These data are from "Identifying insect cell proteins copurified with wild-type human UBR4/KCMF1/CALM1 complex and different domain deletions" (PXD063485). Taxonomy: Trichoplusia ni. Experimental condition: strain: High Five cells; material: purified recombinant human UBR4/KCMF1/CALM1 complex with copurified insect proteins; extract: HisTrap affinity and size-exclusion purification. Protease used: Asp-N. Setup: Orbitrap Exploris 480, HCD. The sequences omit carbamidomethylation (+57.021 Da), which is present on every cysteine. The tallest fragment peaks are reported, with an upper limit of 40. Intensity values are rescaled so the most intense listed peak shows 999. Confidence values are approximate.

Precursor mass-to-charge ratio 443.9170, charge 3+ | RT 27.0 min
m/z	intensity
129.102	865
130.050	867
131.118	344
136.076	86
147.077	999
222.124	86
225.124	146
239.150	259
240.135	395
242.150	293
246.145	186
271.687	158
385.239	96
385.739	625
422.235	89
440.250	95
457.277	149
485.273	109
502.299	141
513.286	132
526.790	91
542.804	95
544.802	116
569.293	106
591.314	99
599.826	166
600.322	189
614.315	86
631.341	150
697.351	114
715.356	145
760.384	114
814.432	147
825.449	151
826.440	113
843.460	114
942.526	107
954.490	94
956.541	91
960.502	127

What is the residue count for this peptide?
11 residues.

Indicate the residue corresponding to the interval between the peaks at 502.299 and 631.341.
Taking the difference yields 129.042, in agreement with glutamate (E), residue mass 129.043.

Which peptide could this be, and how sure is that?
LQKSLEEKQVQ, probability 0.99

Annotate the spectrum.
y1-NH3 (130.050) | y1 (147.077) | b2-NH3 (225.124) | b2 (242.150) | y2 (246.145) | b4-NH3 (440.250) | b4 (457.277) | y4-NH3 (485.273) | y4 (502.299) | b9²⁺ (542.804) | y9²⁺ (544.802) | y10-H2O²⁺ (599.826) | y10-NH3²⁺ (600.322) | y5-NH3 (614.315) | y5 (631.341) | y6 (760.384) | b8 (956.541) | y8 (960.502)

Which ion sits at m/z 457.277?
The peak at m/z 457.277 belongs to b4, i.e. the first 4 residues (LQKS), charge 1+.

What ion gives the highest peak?
Ion y1 is the peak at m/z 147.077: the last residue (Q), charge 1+.